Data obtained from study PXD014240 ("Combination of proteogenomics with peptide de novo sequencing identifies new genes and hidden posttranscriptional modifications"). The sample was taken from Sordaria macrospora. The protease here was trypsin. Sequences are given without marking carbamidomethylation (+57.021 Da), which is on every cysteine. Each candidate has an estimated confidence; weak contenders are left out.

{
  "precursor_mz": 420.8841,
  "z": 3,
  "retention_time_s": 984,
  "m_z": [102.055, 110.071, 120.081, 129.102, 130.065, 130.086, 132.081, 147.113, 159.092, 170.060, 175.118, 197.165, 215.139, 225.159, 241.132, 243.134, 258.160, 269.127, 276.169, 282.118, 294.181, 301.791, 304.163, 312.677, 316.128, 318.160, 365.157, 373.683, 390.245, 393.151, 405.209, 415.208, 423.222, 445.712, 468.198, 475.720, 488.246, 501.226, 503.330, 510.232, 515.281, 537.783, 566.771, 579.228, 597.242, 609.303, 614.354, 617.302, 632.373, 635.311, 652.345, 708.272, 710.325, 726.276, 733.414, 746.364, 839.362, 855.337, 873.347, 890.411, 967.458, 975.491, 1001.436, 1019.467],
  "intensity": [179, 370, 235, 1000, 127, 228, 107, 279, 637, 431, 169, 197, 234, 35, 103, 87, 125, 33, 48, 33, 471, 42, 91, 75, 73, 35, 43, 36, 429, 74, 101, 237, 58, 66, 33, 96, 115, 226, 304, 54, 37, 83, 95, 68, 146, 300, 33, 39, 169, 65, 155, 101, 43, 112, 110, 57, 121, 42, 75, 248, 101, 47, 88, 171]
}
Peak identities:
* 147.113 = y1 +K
* 294.181 = y2 +F
* 423.222 = y3 +E
* 609.303 = y4 +W
* 746.364 = y5 +H
* 373.683 = y5^2
* 890.411 = y7 +GS
* 445.712 = y7^2
* 1019.467 = y8 +E
* 510.232 = y8^2
* 566.771 = y9^2 +I
* 515.281 = b5
* 652.345 = b6 +H
* 967.458 = b8 +WE
* 129.102 = y1-18
* 130.086 = y1-17
* 276.169 = y2-18
* 405.209 = y3-18
* 1001.436 = y8-18
* 501.226 = y8-18^2
* 225.159 = b2-17
* 635.311 = b6-17
* 318.160 = b6-17^2
* 475.720 = b8-17^2
* 415.208 = precursor-17^3
* 215.139 = internal-IE-28
* 243.134 = internal-IE
* 282.118 = internal-GSH
* 316.128 = internal-WE
* 468.198 = internal-GSHW
* 102.055 = imm. E
* 110.071 = imm. H
* 120.081 = imm. F
* 159.092 = imm. W
Peptide: KIEGSHWEFK [very high, 99%]
Modified residues: none
Elemental formula: C59H85N15O16
Theoretical neutral mass: 1259.6299 Da
Intensity explained: 63%
Bonds covered: 8 of 9
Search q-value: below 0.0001
Species: Sordaria macrospora
Order taken from the database: G4-S5